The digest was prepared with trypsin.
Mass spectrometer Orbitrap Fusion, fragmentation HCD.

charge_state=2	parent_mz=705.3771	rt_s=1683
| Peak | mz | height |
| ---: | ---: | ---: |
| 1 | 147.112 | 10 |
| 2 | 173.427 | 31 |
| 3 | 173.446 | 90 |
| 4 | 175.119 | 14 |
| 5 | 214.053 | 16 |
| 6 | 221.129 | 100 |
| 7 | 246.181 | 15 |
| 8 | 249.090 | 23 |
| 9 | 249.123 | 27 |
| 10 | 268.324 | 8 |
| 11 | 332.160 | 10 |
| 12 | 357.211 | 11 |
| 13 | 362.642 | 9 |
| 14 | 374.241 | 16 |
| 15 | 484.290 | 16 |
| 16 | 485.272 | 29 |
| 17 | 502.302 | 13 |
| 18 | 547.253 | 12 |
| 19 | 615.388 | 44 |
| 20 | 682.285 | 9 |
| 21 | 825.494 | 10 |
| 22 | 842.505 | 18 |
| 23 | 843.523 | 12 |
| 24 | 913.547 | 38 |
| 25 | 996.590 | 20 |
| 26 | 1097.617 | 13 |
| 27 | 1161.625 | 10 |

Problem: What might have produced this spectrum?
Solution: TFTM[Oxidation]ANIIQQVK - 0.99

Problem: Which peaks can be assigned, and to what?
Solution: 147.112 [y1]; 221.129 [a2]; 246.181 [y2]; 249.090 [int TM[Oxidation]]; 249.123 [b2]; 332.160 [b3-18]; 357.211 [y3-17]; 374.241 [y3]; 484.290 [y4-18]; 485.272 [y4-17]; 502.302 [y4]; 615.388 [y5]; 682.285 [b6]; 825.494 [y7-17]; 842.505 [y7]; 913.547 [y8]; 996.590 [y9-64]; 1161.625 [y10]